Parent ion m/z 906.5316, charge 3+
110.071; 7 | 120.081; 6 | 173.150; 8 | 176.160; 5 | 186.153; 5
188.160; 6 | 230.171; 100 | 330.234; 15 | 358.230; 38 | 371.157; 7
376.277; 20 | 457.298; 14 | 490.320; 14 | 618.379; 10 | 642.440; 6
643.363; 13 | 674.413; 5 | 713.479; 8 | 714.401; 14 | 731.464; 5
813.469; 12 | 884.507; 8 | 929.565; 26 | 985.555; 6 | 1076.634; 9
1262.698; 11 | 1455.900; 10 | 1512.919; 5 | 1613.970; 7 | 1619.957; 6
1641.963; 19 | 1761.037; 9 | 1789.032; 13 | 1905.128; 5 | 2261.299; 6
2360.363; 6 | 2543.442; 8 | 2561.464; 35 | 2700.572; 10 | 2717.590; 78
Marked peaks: y1 at 376.28 | y2 at 490.32 | y3 at 618.38 | y4 at 731.46 | y6 at 929.57 | y7 at 1076.63 | y9 at 1262.70 | y10 at 1619.96 | y13 at 1905.13 | y17 at 2261.30 | y18 at 2360.36 | b1 at 358.23 | b2 at 457.30 | b4 at 643.36 | b5 at 714.40 | b6 at 813.47 | b7 at 884.51 | b8 at 985.56 | b10 at 1455.90 | b11 at 1512.92 | b12 at 1641.96 | b13 at 1789.03 | a1 at 330.23 | a12 at 1613.97 | a13 at 1761.04 | precursor at 2717.59 | F immonium at 120.08 | tag ion at 230.17
Candidate: (+229.16)-QVGEAVATLK(+229.16)GEFPTLQNK(+229.16)
ID confidence: 99%
Formula: C114[13C]12H208N27[15N]3O35; Precursor error: -0.1 ppm; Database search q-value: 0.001; Organism: Homo sapiens; Measured neutral mass: 2716.573 Da; Residues the ladder does not order: G3-E4, P14-T15

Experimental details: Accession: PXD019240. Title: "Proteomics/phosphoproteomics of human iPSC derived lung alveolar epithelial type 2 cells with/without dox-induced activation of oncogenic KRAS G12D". The specimen is from Homo sapiens. Experimental condition: strain: iPSC line with NKX2-1 GFP and SFTPC tdTomato reporters; material: iPSC-derived alveolar epithelial type 2 cells; genotype: doxycycline-inducible KRAS G12D in AAVS1; extract: whole proteome; tmt mix: doxycycline vs vehicle. The proteins were cleaved with trypsin. The mass spectrometer used for acquisition was Q Exactive HF-X. Processing: isotope clusters collapsed and converted to charge 1; other peaks left as measured.